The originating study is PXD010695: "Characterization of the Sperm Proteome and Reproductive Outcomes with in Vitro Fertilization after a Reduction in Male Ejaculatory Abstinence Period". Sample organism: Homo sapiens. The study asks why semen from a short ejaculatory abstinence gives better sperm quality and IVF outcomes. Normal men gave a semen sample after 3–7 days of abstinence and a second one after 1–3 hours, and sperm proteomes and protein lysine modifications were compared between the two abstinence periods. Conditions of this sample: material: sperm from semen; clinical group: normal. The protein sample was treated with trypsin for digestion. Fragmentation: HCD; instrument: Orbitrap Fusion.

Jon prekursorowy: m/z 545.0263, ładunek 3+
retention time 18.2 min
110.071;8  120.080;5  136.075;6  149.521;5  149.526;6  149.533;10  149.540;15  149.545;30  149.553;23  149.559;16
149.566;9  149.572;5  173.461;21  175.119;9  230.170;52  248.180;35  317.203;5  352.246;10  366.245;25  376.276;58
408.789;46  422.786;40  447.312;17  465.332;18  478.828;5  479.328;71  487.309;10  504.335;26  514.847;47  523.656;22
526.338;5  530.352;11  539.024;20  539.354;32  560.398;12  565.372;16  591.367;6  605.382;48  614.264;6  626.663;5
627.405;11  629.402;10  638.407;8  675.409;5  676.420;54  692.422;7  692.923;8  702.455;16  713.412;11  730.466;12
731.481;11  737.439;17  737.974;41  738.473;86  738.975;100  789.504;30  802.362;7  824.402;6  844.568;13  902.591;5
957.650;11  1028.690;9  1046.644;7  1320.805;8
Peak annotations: 376.276 y1 +K(+229.16), 504.335 y2 +Q, 605.382 y3 +T, 676.420 y4 +A, 789.504 y5 +L, 902.591 y6 +I, 1046.644 y8 +GS, 731.481 b3 +(+229.16)-K(+229.16)GS, 366.245 b3(2+), 844.568 b4 +I, 422.786 b4(2+), 957.650 b5 +L, 479.328 b5(2+), 1028.690 b6 +A, 514.847 b6(2+), 565.372 b7(2+) +T, 629.402 b8(2+) +Q, 487.309 y2-NH3, 539.024 precursor-H2O(3+), 539.354 precursor-NH3(3+), 230.170 cleaved tag
Leading candidate: (+229.16)-K(+229.16)GSILATQK(+229.16)
Confidence: very strong
Other possibilities: none
Modified residues: a TMT 6/10/11-plex tag on the N-terminus, a TMT 6/10/11-plex tag on K1 and a TMT 6/10/11-plex tag on K9 | Theoretical neutral mass: 1632.0543 Da | Mass error: +1.7 ppm | Explained intensity: 45% | Backbone bonds with an ion: 7 of 8 | Protein: Cilia- and flagella-associated protein 263 (CFAP263, Q9H0I3) | Protein positions: 162-170 | Neutral mass: 1632.057 Da